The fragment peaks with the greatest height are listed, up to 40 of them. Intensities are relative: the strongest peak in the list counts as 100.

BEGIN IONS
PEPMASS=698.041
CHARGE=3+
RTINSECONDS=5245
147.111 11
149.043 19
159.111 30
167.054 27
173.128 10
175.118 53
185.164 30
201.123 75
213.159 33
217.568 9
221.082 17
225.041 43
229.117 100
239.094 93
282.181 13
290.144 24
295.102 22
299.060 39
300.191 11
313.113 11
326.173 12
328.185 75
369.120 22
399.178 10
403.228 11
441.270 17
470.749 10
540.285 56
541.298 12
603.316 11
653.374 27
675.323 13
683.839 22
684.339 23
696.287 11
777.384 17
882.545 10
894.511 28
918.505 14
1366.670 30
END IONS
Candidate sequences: {"DLVLVSVGGDQDQLLHLDR": "strong"}
Modifications: none; Bonds covered: 10 of 18; Source protein: DNA polymerase III subunit delta' (holB, A0A0K2GFV6); Neutral mass: 2091.101 Da; Residues whose order the peaks leave open: D1-L2, V5-V7, G8-D12, Q13-L14
Matched peaks:
m/z 175.118: y1+
m/z 185.164: LV-CO internal
m/z 201.123: a2+
m/z 213.159: LV internal
m/z 229.117: b2+
m/z 290.144: y2+
m/z 300.191: a3+
m/z 328.185: b3+
m/z 403.228: y3+
m/z 441.270: b4+
m/z 540.285: y4+
m/z 653.374: y5+
m/z 675.323: y12-NH3++
m/z 683.839: y12++
m/z 684.339: y12++ isotope
m/z 894.511: y7+
m/z 1366.670: y12+

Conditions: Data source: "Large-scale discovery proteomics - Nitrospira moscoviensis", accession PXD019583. Origin (species): Nitrospira moscoviensis. Recorded for this sample: run type: fraction series; strain: M-1; genome: NZ_CP011801.1; material: cells; medium: NOB mineral salts medium with nitrite; setting: membrane bioreactor, steady state; extract: soluble protein fraction, high pH reversed-phase fractionated; fraction: high pH fraction 8. For digestion, trypsin was used. Instrument used: Q Exactive.